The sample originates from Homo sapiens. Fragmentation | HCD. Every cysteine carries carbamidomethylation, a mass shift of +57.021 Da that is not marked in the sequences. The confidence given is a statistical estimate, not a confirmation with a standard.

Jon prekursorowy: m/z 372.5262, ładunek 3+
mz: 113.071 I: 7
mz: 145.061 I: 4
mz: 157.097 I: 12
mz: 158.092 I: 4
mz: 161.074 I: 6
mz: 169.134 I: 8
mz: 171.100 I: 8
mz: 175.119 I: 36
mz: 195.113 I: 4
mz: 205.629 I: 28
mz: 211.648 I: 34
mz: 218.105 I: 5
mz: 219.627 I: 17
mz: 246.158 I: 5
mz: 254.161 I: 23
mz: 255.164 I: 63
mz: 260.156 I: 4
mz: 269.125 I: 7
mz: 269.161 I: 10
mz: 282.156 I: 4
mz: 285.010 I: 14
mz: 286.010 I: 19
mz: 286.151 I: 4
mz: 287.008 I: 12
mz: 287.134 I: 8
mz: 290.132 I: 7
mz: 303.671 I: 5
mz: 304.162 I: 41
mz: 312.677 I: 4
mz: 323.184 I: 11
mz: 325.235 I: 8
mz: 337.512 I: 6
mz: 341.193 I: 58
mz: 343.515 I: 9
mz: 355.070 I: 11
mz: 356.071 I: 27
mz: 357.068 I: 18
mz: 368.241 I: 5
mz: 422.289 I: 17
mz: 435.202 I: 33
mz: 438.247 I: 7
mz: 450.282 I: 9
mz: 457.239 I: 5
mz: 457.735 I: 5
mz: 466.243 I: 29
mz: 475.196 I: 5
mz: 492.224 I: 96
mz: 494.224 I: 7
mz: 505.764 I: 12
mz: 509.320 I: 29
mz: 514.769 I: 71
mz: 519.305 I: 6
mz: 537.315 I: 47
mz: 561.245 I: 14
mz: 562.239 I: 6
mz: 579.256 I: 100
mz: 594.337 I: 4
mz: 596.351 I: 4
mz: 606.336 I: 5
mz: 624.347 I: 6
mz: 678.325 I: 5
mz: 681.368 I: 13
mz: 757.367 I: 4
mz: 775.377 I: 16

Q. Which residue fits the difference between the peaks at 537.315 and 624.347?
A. The spacing comes out at 87.032. That corresponds to serine (S), residue mass 87.032.

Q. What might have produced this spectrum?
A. SPRPVSGMER (confidence 99%)

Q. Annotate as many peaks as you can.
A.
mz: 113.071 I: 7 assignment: unknown
mz: 145.061 I: 4 assignment: int(SG)
mz: 157.097 I: 12 assignment: a2
mz: 158.092 I: 4 assignment: y1-NH3
mz: 161.074 I: 6 assignment: unknown
mz: 169.134 I: 8 assignment: unknown
mz: 171.100 I: 8 assignment: b3(2+)
mz: 175.119 I: 36 assignment: y1
mz: 195.113 I: 4 assignment: unknown
mz: 205.629 I: 28 assignment: unknown
mz: 211.648 I: 34 assignment: unknown
mz: 218.105 I: 5 assignment: y3(2+)
mz: 219.627 I: 17 assignment: b4(2+)
mz: 246.158 I: 5 assignment: unknown
mz: 254.161 I: 23 assignment: int(PR)
mz: 255.164 I: 63 assignment: unknown
mz: 260.156 I: 4 assignment: b5-H2O(2+)
mz: 269.125 I: 7 assignment: unknown
mz: 269.161 I: 10 assignment: b5(2+)
mz: 282.156 I: 4 assignment: unknown
mz: 285.010 I: 14 assignment: unknown
mz: 286.010 I: 19 assignment: unknown
mz: 286.151 I: 4 assignment: y2-H2O
mz: 287.008 I: 12 assignment: unknown
mz: 287.134 I: 8 assignment: y2-NH3
mz: 290.132 I: 7 assignment: y5(2+)
mz: 303.671 I: 5 assignment: b6-H2O(2+)
mz: 304.162 I: 41 assignment: y2
mz: 312.677 I: 4 assignment: b6(2+)
mz: 323.184 I: 11 assignment: b3-H2O
mz: 325.235 I: 8 assignment: unknown
mz: 337.512 I: 6 assignment: unknown
mz: 341.193 I: 58 assignment: b3
mz: 343.515 I: 9 assignment: y9(3+)
mz: 355.070 I: 11 assignment: unknown
mz: 356.071 I: 27 assignment: unknown
mz: 357.068 I: 18 assignment: unknown
mz: 368.241 I: 5 assignment: unknown
mz: 422.289 I: 17 assignment: unknown
mz: 435.202 I: 33 assignment: y3
mz: 438.247 I: 7 assignment: b4
mz: 450.282 I: 9 assignment: int(PRPV)
mz: 457.239 I: 5 assignment: y8-H2O(2+)
mz: 457.735 I: 5 assignment: unknown
mz: 466.243 I: 29 assignment: y8(2+)
mz: 475.196 I: 5 assignment: y4-NH3
mz: 492.224 I: 96 assignment: y4
mz: 494.224 I: 7 assignment: unknown
mz: 505.764 I: 12 assignment: y9-H2O(2+)
mz: 509.320 I: 29 assignment: a5
mz: 514.769 I: 71 assignment: y9(2+)
mz: 519.305 I: 6 assignment: b5-H2O
mz: 537.315 I: 47 assignment: b5
mz: 561.245 I: 14 assignment: y5-H2O
mz: 562.239 I: 6 assignment: unknown
mz: 579.256 I: 100 assignment: y5
mz: 594.337 I: 4 assignment: int(PRPVSG)
mz: 596.351 I: 4 assignment: a6
mz: 606.336 I: 5 assignment: b6-H2O
mz: 624.347 I: 6 assignment: b6
mz: 678.325 I: 5 assignment: y6
mz: 681.368 I: 13 assignment: b7
mz: 757.367 I: 4 assignment: y7-H2O
mz: 775.377 I: 16 assignment: y7